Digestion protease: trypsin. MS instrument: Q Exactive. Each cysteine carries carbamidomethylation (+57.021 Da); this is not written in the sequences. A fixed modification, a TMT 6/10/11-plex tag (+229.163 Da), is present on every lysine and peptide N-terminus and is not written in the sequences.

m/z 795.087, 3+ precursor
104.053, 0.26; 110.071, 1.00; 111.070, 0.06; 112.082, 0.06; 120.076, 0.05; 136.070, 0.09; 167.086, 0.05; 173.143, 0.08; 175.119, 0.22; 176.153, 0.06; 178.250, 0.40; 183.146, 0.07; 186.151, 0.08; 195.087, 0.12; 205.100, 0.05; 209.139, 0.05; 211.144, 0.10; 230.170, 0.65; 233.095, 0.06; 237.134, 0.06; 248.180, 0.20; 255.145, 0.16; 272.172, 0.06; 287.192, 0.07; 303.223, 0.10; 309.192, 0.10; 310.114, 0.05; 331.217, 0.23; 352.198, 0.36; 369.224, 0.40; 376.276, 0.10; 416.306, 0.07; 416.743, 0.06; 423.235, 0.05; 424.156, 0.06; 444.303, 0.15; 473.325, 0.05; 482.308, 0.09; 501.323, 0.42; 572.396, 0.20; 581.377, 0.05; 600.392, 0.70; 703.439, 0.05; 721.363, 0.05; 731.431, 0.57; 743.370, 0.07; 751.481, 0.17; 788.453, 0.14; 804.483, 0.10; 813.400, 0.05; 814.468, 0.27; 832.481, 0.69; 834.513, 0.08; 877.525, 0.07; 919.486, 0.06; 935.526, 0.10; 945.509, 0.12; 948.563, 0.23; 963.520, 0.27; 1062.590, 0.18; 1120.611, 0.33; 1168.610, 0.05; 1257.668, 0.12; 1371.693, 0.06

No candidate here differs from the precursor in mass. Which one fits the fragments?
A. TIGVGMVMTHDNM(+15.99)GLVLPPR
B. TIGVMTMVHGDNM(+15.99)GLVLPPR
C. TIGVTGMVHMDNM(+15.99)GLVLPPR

(B)
Ion matches (b and y): 13 for A, 16 for B and 13 for C.

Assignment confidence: 99%
Explained peaks:
- y1, 175.119
- y2, 272.172
- y3, 369.224
- y4, 482.308
- y5, 581.377
- y7, 751.481
- b1, 331.217
- b2, 444.303
- b3, 501.323
- b4, 600.392
- b5, 731.431
- b6, 832.481
- b7, 963.520
- b8, 1062.590
- b11, 1371.693
- b12++, 743.370
- y2-NH3, 255.145
- y3-NH3, 352.198
- y9-CH4SO, 948.563
- y11-CH4SO, 1120.611
- y12-CH4SO, 1257.668
- b6-H2O, 814.468
- b7-H2O, 945.509
- a1, 303.223
- a2, 416.306
- a3, 473.325
- a4, 572.396
- a5, 703.439
- a6, 804.483
- a7, 935.526
- internal-HG, 195.087
- internal-MT-CO, 205.100
- internal-VH-CO, 209.139
- internal-LP, 211.144
- internal-MT, 233.095
- internal-VH, 237.134
- internal-HGD, 310.114
- internal-HGDN, 424.156
- immonium M, 104.053
- immonium H, 110.071
- whole tag, 230.170